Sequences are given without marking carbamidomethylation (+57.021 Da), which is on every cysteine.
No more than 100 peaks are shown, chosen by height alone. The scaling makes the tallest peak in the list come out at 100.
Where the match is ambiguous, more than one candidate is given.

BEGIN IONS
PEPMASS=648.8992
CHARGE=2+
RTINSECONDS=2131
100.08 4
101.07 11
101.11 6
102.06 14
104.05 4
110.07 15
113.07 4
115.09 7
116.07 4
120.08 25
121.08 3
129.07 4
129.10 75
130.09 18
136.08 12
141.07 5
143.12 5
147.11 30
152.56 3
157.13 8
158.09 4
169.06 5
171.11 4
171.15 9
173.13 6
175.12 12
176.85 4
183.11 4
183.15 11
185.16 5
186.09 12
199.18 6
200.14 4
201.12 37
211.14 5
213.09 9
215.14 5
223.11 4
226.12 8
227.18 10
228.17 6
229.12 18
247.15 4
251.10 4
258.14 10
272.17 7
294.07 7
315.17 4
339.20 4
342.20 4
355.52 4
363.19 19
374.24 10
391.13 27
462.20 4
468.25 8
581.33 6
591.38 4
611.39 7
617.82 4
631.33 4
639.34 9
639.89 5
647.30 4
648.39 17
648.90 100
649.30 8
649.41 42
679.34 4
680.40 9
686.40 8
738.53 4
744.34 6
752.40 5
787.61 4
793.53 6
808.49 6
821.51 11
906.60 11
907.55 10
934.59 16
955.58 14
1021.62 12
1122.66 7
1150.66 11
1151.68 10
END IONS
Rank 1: DIIIRPIISEK
Confidence: 99%
Chemical formula: C59H105N15O17; Precursor mass error: +2.0 ppm; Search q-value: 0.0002; Organism: Pseudoramibacter alactolyticus
Identified fragments: immonium K at 101.11, immonium E at 102.06, y1-H2O at 129.10, y1-NH3 at 130.09, y1 at 147.11, a2 at 201.12, b2 at 229.12, y2-H2O at 258.14, b3 at 342.20, y3 at 363.19, y10++ at 591.38, b5 at 611.39, prec-H2O++ at 639.89, prec++ at 648.90, y6 at 686.40, a7 at 793.53, b7 at 821.51, b8 at 934.59, y8 at 955.58, b9 at 1021.62, b10 at 1150.66

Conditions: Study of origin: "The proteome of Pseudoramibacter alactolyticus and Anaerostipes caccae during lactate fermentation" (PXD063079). The study's record names Anaerostipes caccae and Pseudoramibacter alactolyticus. Conditions of this sample: material: cells; time: mid-exponential phase. Enzyme: trypsin. Run on Q Exactive, fragmented with HCD.